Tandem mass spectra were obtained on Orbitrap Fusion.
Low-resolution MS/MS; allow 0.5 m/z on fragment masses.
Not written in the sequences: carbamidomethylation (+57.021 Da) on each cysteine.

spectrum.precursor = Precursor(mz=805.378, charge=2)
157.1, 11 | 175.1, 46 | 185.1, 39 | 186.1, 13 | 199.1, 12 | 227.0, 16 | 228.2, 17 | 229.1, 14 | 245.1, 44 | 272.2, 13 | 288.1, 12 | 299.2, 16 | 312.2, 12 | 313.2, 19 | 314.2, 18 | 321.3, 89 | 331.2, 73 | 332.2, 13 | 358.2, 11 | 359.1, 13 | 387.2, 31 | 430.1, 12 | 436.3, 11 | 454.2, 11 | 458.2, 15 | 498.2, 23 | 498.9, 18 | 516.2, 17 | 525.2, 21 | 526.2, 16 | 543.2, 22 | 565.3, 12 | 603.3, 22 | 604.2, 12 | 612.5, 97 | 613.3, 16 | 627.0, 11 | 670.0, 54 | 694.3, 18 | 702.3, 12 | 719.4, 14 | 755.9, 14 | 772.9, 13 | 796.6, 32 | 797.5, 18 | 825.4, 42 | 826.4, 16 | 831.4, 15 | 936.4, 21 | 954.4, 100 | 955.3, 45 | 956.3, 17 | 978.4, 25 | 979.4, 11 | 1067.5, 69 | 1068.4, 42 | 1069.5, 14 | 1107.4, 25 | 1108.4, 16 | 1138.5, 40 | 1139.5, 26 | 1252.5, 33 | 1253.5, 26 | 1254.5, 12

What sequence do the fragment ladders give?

The 2+ precursor ion, m/z 805.378, has neutral mass 1608.741 Da.

y ladder (C-terminus first), start = water + proton (19.018):
y 185.1: +166.1 = residues left unassigned
y 321.3: +136.2 = residues left unassigned
y 436.3: +115.0 = D
y 565.3: +129.0 = E
y 694.3: +129.0 = E
y 825.4: +131.1 = M
y 954.4: +129.0 = E
y 1067.5: +113.1 = L/I
y 1138.5: +71.0 = A
y 1252.5: +114.0 = N
Delta (MH+ - last y): 357.2 = residues left unassigned

Series: b; read from: N-terminus; start: a proton (1.007):
b2 245.1: +244.1 = a gap that could be D + E, or F + P, or L/I + M, or M(+15.99) + P
b3 358.2: +113.1 = L/I
b5 543.2: +185.0 = a gap that could be A + N, or G + K/Q

Putting the steps together: {244.1}LNALEMEED{136.2}{166.1}. This is not a full sequence. Each L may be isoleucine.

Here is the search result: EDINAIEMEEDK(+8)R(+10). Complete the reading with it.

244.1 = ED (calculated 244.070)
136.2 = K(+8) (calculated 136.109)
166.1 = R(+10) (calculated 166.109)
Total: 1608.742 Da calculated, 1608.741 Da from the precursor.

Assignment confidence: 99%
Assigned peaks:
185.1  y1
227.0  b2-H2O
245.1  b2
321.3  y2
358.2  b3
436.3  y3
454.2  b4-H2O
525.2  b5-H2O
543.2  b5
565.3  y4
627.0  y10²⁺
694.3  y5
796.6  precursor-H2O²⁺
825.4  y6
826.4  y6 isotope
936.4  y7-H2O
954.4  y7
955.3  y7 isotope
1067.5  y8
1068.4  y8 isotope
1138.5  y9
1139.5  y9 isotope
1252.5  y10
1253.5  y10 isotope